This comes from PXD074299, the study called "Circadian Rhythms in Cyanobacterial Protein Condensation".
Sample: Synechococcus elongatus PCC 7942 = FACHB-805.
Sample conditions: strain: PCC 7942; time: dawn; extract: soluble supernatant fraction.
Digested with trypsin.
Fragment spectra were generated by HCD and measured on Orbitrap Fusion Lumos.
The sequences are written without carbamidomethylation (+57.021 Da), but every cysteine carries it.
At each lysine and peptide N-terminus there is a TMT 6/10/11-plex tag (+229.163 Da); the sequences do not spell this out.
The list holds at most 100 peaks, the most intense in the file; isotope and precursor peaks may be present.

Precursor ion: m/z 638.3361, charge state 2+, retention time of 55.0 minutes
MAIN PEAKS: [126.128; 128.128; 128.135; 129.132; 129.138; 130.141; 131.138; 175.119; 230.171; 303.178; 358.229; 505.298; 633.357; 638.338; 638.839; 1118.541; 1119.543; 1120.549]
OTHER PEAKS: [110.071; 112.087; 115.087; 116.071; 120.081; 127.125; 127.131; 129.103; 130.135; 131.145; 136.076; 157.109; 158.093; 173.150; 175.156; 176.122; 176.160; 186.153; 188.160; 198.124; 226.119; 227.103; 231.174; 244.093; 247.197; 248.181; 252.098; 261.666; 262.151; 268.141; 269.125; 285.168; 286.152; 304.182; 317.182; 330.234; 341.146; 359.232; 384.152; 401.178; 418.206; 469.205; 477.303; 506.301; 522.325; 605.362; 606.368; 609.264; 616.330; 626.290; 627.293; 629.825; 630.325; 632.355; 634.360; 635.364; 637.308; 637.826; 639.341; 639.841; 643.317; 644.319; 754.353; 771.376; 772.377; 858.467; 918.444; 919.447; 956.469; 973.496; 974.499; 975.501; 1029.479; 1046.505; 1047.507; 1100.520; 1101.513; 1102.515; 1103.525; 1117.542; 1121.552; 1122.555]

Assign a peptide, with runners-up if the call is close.
QFQPQDQR (0.99)

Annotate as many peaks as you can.
y2 at 303.18, precursor^2 at 638.34, precursor^2 iso1 at 638.84, tag reporter at 128.14, tag reporter at 130.14, tag reporter at 128.13, tag reporter at 129.14, tag reporter at 129.13, b3 at 633.36, tag reporter at 131.14, tag ion at 230.17, b1 at 358.23, y1 at 175.12, tag reporter at 126.13, b2 at 505.30, precursor^2 iso2 at 639.34, b6 at 973.50, tag reporter at 127.13, y5 at 643.32, y2 iso1 at 304.18, a1 at 330.23, y7 at 918.44, y2-NH3 at 286.15, b3 iso1 at 634.36, tag reporter at 130.14, a3 at 605.36, b6 iso1 at 974.50, int. PQD at 341.15, y5-NH3 at 626.29, int. QP at 226.12, imm R-NH3 at 112.09, y1-NH3 at 158.09, tag reporter at 127.13, y7 iso1 at 919.45, precursor-NH3^2 at 629.83, imm F at 120.08, b2 iso1 at 506.30, a2 at 477.30, y5 iso1 at 644.32, y6 at 771.38, y2-H2O at 285.17, int. QD at 244.09, b1 iso1 at 359.23, y3-NH3 at 401.18, b5 at 858.47, precursor-NH3^2 iso1 at 630.33, precursor^2 iso3 at 639.84, y5-NH3 iso1 at 627.29, b6-NH3 at 956.47, b6 iso2 at 975.50, tag ion iso1 at 231.17, int. QPQD at 469.21, b3-NH3 at 616.33, a3 iso1 at 606.37, y3 at 418.21, b3 iso2 at 635.36, tag reporter at 131.15, int. QP-CO at 198.12, y1-H2O at 157.11, y6 iso1 at 772.38, y1 iso1 at 176.12, y6-NH3 at 754.35

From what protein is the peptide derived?
Homocysteine biosynthesis enzyme sulfur-incorporation domain-containing protein (Synpcc7942_0414, Q31R73), residues 375 to 382 (not unique: other genes encoding it, 1).

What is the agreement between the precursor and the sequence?
From the calculated m/z, 638.3358, an error of +0.5 ppm follows.

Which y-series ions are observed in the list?
y1, y2, y3, y5, y6 and y7.

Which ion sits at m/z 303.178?
The peak at m/z 303.178 comes from y2, that is, the last 2 residues (QR), charge 1+.